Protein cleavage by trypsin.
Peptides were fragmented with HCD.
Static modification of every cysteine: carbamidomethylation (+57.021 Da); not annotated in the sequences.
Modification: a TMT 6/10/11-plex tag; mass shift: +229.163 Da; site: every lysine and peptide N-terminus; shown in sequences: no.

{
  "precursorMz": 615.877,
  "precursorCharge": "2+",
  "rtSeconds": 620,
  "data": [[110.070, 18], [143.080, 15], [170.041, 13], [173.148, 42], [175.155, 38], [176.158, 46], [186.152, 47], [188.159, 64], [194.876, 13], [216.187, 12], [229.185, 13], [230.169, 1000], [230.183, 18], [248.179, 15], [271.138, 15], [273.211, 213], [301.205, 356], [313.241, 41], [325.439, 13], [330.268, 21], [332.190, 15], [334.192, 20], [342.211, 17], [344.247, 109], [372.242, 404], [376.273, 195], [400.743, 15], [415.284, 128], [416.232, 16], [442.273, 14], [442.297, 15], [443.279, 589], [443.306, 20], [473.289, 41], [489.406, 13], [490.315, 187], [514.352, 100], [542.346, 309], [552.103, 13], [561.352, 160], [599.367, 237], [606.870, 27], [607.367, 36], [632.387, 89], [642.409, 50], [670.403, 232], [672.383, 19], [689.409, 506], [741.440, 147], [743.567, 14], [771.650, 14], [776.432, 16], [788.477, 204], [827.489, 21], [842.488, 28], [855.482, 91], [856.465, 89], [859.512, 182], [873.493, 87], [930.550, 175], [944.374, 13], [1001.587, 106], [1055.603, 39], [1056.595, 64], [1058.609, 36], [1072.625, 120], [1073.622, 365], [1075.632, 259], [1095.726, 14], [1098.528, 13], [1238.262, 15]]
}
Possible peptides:
#1 AAAVGAANK, probability 0.99
Modifications: only the fixed ones | Elemental formula: C48[13C]8H97N13[15N]2O15 | Theoretical neutral mass: 1229.7498 Da | Matched intensity: 76% | Order taken from the database: none
Assignments: y1 = 376.273, y2 = 490.315, y3 = 561.352, y4 = 632.387, y5 = 689.409, y6 = 788.477, y7 = 859.512, y8 = 930.550, b1 = 301.205, b2 = 372.242, b3 = 443.279, b4 = 542.346, b5 = 599.367, b6 = 670.403, b7 = 741.440, b8 = 855.482, y2-NH3 = 473.289, y5-NH3 = 672.383, y7-NH3 = 842.488, a1 = 273.211, a2 = 344.247, a3 = 415.284, a4 = 514.352, a6 = 642.409, a8 = 827.489, precursor-H2O²⁺ = 606.870, precursor-NH3²⁺ = 607.367, int AA = 143.080, tag ion = 230.169